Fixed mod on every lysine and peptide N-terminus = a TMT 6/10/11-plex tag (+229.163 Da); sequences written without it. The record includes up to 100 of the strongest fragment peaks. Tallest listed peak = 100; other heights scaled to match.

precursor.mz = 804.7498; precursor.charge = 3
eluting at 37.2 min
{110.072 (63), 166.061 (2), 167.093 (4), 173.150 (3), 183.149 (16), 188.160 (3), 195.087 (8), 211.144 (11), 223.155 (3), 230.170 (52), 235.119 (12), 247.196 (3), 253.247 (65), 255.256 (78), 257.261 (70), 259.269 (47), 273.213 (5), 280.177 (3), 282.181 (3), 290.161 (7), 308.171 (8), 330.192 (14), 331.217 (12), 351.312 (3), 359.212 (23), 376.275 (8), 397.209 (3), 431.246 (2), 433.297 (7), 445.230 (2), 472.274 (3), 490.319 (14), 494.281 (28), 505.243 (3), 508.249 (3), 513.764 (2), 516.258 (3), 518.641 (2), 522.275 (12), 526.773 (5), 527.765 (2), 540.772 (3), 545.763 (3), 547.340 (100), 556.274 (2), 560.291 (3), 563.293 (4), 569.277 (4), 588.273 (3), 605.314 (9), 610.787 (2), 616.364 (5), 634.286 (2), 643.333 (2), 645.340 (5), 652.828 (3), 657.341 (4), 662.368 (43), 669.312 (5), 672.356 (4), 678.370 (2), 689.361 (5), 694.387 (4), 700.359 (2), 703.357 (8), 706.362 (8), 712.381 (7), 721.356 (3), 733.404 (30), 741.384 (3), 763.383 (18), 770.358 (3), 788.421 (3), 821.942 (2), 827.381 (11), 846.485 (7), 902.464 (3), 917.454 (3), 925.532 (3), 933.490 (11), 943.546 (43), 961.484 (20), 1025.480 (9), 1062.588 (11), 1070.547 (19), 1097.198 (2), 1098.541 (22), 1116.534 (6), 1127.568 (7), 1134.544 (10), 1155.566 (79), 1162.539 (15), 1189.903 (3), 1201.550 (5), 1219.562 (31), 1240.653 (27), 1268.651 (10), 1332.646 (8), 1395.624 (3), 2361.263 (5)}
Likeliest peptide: EYM(+15.99)TGPTHGIHPLAN(+0.98)GGGK (99%)
Formula: C100[13C]8H168N26[15N]2O32S
Mass error: -1.4 ppm
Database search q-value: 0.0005
Source protein: Oil body-associated protein 1A (KIW84_052913, A0A9D4WRN6)
Measured neutral mass: 2411.228 Da
Order not shown by the fragments: P6-T7
Ions assigned: 376.275 -> y1; 433.297 -> y2; 490.319 -> y3; 547.340 -> y4; 662.368 -> y5; 733.404 -> y6; 846.485 -> y7; 943.546 -> y8; 472.274 -> y8++; 694.387 -> y12++; 821.942 -> y15++; 359.212 -> b1; 522.275 -> b2; 669.312 -> b3; 770.358 -> b4; 827.381 -> b5; 1025.480 -> b7; 1162.539 -> b8; 1219.562 -> b9; 1332.646 -> b10; 645.340 -> y5-NH3; 605.314 -> b3-CH4SO; 706.362 -> b4-CH4SO; 763.383 -> b5-CH4SO; 961.484 -> b7-CH4SO; 1098.541 -> b8-CH4SO; 1155.566 -> b9-CH4SO; 1201.550 -> b9-H2O; 1268.651 -> b10-CH4SO; 331.217 -> a1; 494.281 -> a2; 1134.544 -> a8; 282.181 -> internal-PLA; 308.171 -> internal-HGI; 397.209 -> internal-PLAN(+0.98); 445.230 -> internal-HGIH; 643.333 -> internal-PTHGIH; 110.072 -> imm. H; 230.170 -> whole tag

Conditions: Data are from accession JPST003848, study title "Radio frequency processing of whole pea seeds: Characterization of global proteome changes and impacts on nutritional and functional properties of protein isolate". The sample material stems from Lathyrus oleraceus subsp. oleraceus. Conditions of this sample: material: seed protein isolate. The digest was prepared with trypsin. Acquisition instrument: Q Exactive.